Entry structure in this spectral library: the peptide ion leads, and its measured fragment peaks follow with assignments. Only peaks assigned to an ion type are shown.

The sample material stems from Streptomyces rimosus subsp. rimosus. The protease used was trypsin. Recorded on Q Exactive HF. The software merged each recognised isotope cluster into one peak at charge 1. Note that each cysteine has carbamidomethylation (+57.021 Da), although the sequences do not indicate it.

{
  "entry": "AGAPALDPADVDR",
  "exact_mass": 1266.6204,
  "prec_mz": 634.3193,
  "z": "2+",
  "mz_values": [672.333, 1068.536, 175.120, 397.209, 900.443, 787.358, 971.481, 101.072, 389.217, 129.066, 282.182, 200.103, 368.193, 158.093, 226.120, 297.157, 240.135, 112.088, 655.313, 340.200, 575.281, 284.125, 504.244, 290.147],
  "intensity_values": [100.00, 34.89, 30.47, 27.71, 23.78, 21.45, 16.15, 13.53, 10.67, 8.51, 8.44, 7.51, 4.45, 3.74, 3.52, 3.42, 3.16, 2.84, 2.67, 2.60, 2.51, 2.38, 2.29, 1.96],
  "label": ["y6", "y10", "y1", "PALD internal", "y8", "y7", "y9", "a2", "y3", "b2", "PAL internal", "b3", "b5", "y1-NH3", "GAP internal", "b4", "APA internal", "Imm-R-NH3", "y6-NH3", "a5", "y5", "DPA internal", "y4", "y2"]
}
Match probability: 0.99

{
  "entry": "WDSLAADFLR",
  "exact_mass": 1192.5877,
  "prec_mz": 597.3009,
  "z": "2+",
  "mz_values": [86.097, 692.375, 159.092, 892.491, 1007.519, 435.272, 175.120, 621.338, 805.460, 302.115, 120.081, 550.301, 389.146, 371.136, 201.124, 173.129, 158.093, 274.119, 271.178, 989.505, 185.129, 418.244, 112.088, 502.234, 288.203, 533.277, 157.134, 334.139, 183.113],
  "intensity_values": [100.00, 93.07, 89.26, 89.01, 57.47, 40.94, 37.99, 36.43, 31.27, 22.51, 16.00, 14.17, 12.79, 9.88, 9.16, 7.91, 5.38, 4.47, 4.42, 4.15, 4.08, 3.74, 3.63, 3.27, 3.24, 3.23, 3.11, 2.86, 2.79],
  "label": ["Imm-L/I", "y6", "Imm-W", "y8", "y9", "y3", "y1", "y5", "y7", "b2", "Imm-F", "y4", "b3", "b3-H2O", "SL internal", "SL-CO internal", "y1-NH3", "a2", "y2-NH3", "y9-H2O", "LA internal", "y3-NH3", "Imm-R-NH3", "b4", "y2", "y4-NH3", "LA-CO internal", "ADF internal", "SL-H2O internal"]
}
Match probability: 0.99

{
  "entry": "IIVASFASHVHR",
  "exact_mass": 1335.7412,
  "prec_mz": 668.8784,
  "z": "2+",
  "mz_values": [110.072, 1011.516, 227.176, 199.181, 175.120, 1110.581, 940.477, 853.441, 706.376, 635.338, 120.081, 326.245, 548.303, 158.093, 312.178, 284.196, 1205.657],
  "intensity_values": [100.00, 99.01, 91.51, 89.02, 85.00, 81.30, 63.91, 34.64, 24.73, 23.17, 17.91, 14.80, 11.97, 10.64, 10.35, 9.61, 7.80],
  "label": ["Imm-H", "y9", "b2", "a2", "y1", "y10", "y8", "y7", "y6", "y5", "Imm-F", "b3", "y4", "y1-NH3", "y2", "IVA internal", "y11-H2O"]
}
Match probability: 0.99

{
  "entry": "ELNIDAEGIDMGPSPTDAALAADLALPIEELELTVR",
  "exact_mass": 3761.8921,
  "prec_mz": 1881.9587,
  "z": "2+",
  "mz_values": [1198.672, 1752.978, 2562.344, 1311.755, 1681.943, 1382.796, 1495.878, 2505.325, 1866.070, 2808.412, 375.236, 1610.910, 488.320, 988.537, 859.491, 842.390, 357.177, 567.276, 730.449, 617.362, 2008.163, 955.478, 1937.119, 639.300, 785.370, 339.167, 2978.517, 656.327, 1070.506, 274.188, 825.370, 452.255, 937.465, 1241.552, 2123.147, 470.262, 768.350, 638.317, 585.292, 498.221, 429.199, 343.162],
  "intensity_values": [100.00, 26.56, 24.15, 23.05, 22.22, 17.14, 16.46, 16.46, 14.94, 14.81, 7.85, 7.15, 6.62, 6.44, 6.06, 5.62, 4.86, 4.77, 4.67, 4.57, 4.53, 4.28, 4.18, 3.86, 3.60, 3.48, 2.93, 2.86, 2.55, 2.49, 2.28, 2.06, 1.95, 1.95, 1.77, 1.57, 1.52, 1.49, 1.45, 1.41, 1.25, 1.11],
  "label": ["y10", "y16", "y25", "y11", "y15", "y12", "y13", "y24", "y17", "y27", "y3", "y14", "y4", "y8", "y7", "b8", "b3", "b5-H2O", "y6", "y5", "y19", "b9", "y18", "b6-NH3", "b7", "b3-H2O", "y29", "b6", "b10", "y2", "b8-NH3", "b4-H2O", "b9-H2O", "b12-NH3", "y20", "b4", "b7-NH3", "b6-H2O", "b5", "PSPTD internal", "IDAE internal", "NID internal"]
}
Match probability: 0.99